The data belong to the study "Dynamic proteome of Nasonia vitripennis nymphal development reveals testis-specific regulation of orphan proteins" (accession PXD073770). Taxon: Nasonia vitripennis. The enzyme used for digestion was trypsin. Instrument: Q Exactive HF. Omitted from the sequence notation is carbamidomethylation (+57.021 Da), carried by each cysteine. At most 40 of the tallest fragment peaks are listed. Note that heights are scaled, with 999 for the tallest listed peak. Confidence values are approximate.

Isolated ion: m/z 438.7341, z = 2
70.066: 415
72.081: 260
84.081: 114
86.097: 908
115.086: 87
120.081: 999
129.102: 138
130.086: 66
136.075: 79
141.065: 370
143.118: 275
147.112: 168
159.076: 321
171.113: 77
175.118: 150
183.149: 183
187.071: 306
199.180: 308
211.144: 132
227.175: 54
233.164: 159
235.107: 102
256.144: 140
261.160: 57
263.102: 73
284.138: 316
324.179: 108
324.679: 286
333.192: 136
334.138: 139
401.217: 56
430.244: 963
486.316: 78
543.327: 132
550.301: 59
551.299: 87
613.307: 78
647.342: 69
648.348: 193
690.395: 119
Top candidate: ADFLPWK
ID confidence: secure, 99%
Monoisotopic mass: 875.4541 Da; Bond coverage: 5 of 6; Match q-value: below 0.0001; Neutral mass: 875.454 Da
Matched peaks:
mz,ion
70.07,imm. P
84.08,imm. K-NH3
86.10,imm. L/I
120.08,imm. F
129.10,y1-H2O
130.09,y1-NH3
147.11,y1
159.08,a2
183.15,internal LP-CO
187.07,b2
211.14,internal LP
233.16,internal FL-CO
235.11,internal DF-CO
256.14,internal PW-CO
261.16,internal FL
263.10,internal DF
284.14,internal PW
333.19,y2
334.14,b3
430.24,y3
543.33,y4
690.40,y5